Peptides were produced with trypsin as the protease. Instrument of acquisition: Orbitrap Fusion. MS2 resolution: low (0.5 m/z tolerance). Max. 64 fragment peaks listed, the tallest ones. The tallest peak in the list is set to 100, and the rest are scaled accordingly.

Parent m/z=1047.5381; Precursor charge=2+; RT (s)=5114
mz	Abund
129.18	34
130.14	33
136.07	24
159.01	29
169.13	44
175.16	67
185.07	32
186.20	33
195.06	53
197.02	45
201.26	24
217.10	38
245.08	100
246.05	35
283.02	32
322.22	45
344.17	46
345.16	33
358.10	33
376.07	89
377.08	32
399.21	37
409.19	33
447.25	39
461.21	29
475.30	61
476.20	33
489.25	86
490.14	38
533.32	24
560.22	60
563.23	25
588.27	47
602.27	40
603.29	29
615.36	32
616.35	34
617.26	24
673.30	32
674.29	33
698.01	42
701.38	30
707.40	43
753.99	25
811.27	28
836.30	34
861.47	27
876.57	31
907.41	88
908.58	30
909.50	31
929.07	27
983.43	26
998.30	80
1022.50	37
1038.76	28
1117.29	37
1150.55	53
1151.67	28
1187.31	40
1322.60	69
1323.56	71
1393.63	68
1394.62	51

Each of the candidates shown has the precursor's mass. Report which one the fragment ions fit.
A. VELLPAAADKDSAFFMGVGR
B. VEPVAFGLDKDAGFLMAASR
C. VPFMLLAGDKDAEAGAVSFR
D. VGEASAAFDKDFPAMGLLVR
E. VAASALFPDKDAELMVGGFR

Option C, VPFMLLAGDKDAEAGAVSFR. Number of matched b and y ions: 3 for A, 5 for B, 18 for C, 3 for D and 4 for E.

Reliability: 0.99
Explained peaks:
y1	175.16
y2	322.22
y3	409.19
y7	707.40
y8	836.30
y9	907.41
y10	1022.50
y11	1150.55
y13	1322.60
y14	1393.63
y15^2	753.99
b2	197.02
b3	344.17
b4	475.30
b5	588.27
b6	701.38
a2	169.13
a4	447.25
precursor-H2O^2	1038.76
y9 iso1	908.58
y11 iso1	1151.67
y13 iso1	1323.56
y14 iso1	1394.62